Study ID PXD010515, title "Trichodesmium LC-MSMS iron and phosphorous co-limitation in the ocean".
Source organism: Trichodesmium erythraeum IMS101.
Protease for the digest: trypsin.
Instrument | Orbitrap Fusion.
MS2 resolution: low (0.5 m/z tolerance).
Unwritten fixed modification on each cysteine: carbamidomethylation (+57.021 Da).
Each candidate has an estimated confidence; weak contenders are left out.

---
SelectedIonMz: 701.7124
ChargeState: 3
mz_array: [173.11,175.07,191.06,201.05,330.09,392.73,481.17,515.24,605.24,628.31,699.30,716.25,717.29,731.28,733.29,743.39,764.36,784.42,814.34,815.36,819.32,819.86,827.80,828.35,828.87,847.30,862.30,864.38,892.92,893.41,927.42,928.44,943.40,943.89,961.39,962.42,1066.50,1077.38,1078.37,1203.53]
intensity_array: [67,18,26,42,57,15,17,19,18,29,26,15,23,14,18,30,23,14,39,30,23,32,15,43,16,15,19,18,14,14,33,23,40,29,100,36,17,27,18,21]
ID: AFTEQESQVLADIIINRR
Confidence: 90%
Precursor error: +1.6 ppm
Source protein: Cob(II)yrinic acid a,c-diamide reductase (Tery_4461, Q10WC6)
Residues: 18-35
Protein's organism: Trichodesmium erythraeum
Peak assignments: y1 175.07, a2 191.06, b2-H2O 201.05, y6++ 392.73, y12++ 699.30, b13++ 717.29, y13++ or b14-H2O++ 764.36, y6 784.42, y14++ 828.35, y15++ 892.92, a8 893.41, y16++ 943.40